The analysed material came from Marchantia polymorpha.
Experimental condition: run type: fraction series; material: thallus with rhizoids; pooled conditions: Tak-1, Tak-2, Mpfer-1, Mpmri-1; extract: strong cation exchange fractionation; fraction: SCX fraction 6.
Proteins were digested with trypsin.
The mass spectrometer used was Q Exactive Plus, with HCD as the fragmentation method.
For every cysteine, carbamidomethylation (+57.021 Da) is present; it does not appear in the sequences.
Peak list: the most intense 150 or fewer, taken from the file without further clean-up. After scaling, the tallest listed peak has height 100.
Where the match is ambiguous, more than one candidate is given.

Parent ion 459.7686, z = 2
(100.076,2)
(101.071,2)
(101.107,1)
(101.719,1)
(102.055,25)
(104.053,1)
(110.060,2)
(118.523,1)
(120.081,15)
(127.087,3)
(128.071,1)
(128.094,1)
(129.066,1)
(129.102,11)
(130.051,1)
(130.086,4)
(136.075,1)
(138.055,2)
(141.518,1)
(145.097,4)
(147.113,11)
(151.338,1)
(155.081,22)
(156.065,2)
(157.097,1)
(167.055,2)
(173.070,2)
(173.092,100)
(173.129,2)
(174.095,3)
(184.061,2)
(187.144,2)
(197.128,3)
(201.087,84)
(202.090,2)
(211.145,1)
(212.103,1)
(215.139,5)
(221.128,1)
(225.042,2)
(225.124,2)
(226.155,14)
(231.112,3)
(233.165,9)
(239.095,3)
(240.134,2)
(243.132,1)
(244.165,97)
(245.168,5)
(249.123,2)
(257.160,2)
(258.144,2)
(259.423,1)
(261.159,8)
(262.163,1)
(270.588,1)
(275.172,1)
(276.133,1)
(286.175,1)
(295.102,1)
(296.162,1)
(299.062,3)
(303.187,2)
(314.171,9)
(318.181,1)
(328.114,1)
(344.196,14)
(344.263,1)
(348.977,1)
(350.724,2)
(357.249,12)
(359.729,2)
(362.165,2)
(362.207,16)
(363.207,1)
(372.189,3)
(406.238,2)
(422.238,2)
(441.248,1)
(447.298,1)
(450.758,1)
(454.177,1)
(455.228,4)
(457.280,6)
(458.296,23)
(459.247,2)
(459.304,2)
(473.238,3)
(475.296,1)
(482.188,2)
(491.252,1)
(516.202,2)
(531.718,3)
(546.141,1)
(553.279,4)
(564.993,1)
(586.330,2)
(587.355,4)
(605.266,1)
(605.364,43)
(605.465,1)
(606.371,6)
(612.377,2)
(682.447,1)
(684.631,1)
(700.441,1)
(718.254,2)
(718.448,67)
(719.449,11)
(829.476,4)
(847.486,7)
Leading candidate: AELFTLPK
Estimated probability: 99%
Close rivals: none found
Calculated monoisotopic mass: 917.5222 Da; Precursor mass error: +0.5 ppm; Intensity explained: 79%; Bond coverage: 6 of 7; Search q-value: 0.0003; From protein: FAD-binding PCMH-type domain-containing protein (MARPO_0013s0153, A0A2R6XIP6); Location: 1068-1075; Precursor neutral mass: 917.523 Da
Peaks accounted for:
101.11 imm K
102.06 imm E
120.08 imm F
129.10 y1-H2O
130.09 y1-NH3
147.11 y1
173.09 a2
174.10 a2 isotope
187.14 internal-TL-CO
197.13 internal-TL-H2O
201.09 b2
202.09 b2 isotope
211.15 internal-LP
215.14 internal-TL
221.13 internal-FT-CO
225.12 internal-EL-H2O
226.16 y2-H2O
231.11 internal-FT-H2O
233.17 internal-LF-CO
243.13 internal-EL
244.17 y2
245.17 y2 isotope
249.12 internal-FT
261.16 internal-LF
262.16 internal-LF isotope
286.18 a3
296.16 b3-H2O
303.19 y5++
314.17 b3
344.20 internal-LFT-H2O
350.72 y6-H2O++
357.25 y3
359.73 y6++
362.21 internal-LFT
363.21 internal-LFT isotope
450.76 precursor-H2O++
491.25 internal-ELFT
587.36 y5-H2O
605.36 y5
606.37 y5 isotope
700.44 y6-H2O
718.45 y6
719.45 y6 isotope
829.48 y7-H2O
847.49 y7